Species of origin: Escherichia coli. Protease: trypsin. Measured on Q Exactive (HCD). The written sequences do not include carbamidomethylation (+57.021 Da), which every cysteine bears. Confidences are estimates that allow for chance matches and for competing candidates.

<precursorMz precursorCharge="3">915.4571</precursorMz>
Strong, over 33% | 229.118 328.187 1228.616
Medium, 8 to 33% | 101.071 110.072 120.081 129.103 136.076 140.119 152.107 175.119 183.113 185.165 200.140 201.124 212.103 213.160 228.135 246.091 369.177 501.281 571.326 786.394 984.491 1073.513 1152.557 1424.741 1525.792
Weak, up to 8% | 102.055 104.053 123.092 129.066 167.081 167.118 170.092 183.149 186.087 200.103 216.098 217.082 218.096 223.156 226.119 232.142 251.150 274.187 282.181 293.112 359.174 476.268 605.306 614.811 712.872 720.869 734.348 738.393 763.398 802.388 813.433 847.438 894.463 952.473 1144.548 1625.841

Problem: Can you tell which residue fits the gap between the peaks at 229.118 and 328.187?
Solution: The match is valine (V): gap 99.069, residue mass 99.068.

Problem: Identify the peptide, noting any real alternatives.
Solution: VEVLSAGADDYVTK(+68.03)PFHIEEVMAR (prob. 99%)

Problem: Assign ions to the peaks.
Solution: internal AG-CO (101.07) | immonium E (102.06) | immonium M (104.05) | immonium H (110.07) | immonium F (120.08) | internal AG (129.07) | immonium Y (136.08) | y1 (175.12) | internal VL-CO (185.17) | internal AGA (200.10) | a2 (201.12) | internal VL (213.16) | internal SAG (216.10) | internal HI-CO (223.16) | b2 (229.12) | internal HI (251.15) | b3 (328.19) | y4 (476.27) | y5 (605.31) | y10++ (614.81) | y11++ (712.87) | y6 (734.35) | y12++ (763.40) | y7 (847.44) | y14++ (894.46) | y8 (984.49) | y18++ (1073.51) | y20++ (1152.56) | y10 (1228.62) | y11 (1424.74) | y12 (1525.79)

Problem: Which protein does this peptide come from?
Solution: Transcriptional regulatory protein PhoP (phoP, Q8X738), residues 88 to 111.